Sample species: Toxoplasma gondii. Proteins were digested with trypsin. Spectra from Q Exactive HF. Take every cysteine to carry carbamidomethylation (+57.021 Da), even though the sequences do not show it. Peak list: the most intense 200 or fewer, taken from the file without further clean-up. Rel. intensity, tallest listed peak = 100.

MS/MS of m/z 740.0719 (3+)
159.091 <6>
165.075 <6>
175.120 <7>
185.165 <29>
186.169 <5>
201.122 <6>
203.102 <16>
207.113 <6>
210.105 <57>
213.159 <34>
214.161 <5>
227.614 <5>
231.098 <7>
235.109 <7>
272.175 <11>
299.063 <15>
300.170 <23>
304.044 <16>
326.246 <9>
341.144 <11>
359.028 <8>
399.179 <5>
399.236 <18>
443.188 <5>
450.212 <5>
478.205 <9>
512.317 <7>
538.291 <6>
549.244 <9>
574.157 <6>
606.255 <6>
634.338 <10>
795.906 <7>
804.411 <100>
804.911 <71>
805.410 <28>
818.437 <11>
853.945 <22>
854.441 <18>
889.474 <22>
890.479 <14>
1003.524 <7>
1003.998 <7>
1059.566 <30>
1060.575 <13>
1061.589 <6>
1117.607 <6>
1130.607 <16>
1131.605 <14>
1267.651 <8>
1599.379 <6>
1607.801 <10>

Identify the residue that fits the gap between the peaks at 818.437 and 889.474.
Subtraction gives 71.037, which matches the residue mass of alanine (A) (71.037).

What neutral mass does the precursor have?
2217.194 Da; that is (m/z − 1.00728) times 3.

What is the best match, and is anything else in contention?
IVLWVPGADHAGIATQSVVER
Est. probability: 99%

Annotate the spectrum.
159.09 -> imm(W), 175.12 -> y1, 185.17 -> a2, 186.17 -> a2 iso1, 213.16 -> b2, 214.16 -> b2 iso1, 272.18 -> internal-LW-CO, 300.17 -> internal-LW, 326.25 -> b3, 341.14 -> internal-PGAD, 399.24 -> internal-VLW, 478.21 -> internal-PGADH, 512.32 -> b4, 549.24 -> internal-PGADHA, 634.34 -> y12++, 795.91 -> y16-NH3++, 804.41 -> y16++, 804.91 -> y16++ iso1, 805.41 -> y16++ iso2, 818.44 -> y7, 853.95 -> y17++, 854.44 -> y17++ iso1, 889.47 -> y8, 890.48 -> y8 iso1, 1003.52 -> y19++, 1059.57 -> y10, 1060.58 -> y10 iso1, 1130.61 -> y11, 1131.61 -> y11 iso1, 1267.65 -> y12, 1607.80 -> y16

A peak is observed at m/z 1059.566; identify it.
m/z 1059.566 is due to y10, that is, the last 10 residues (GIATQSVVER), charge 1+.

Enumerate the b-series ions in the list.
b2, b3 and b4.

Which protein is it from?
valine--tRNA ligase (TGME49_253290, S8FAP5), residues 160 to 180.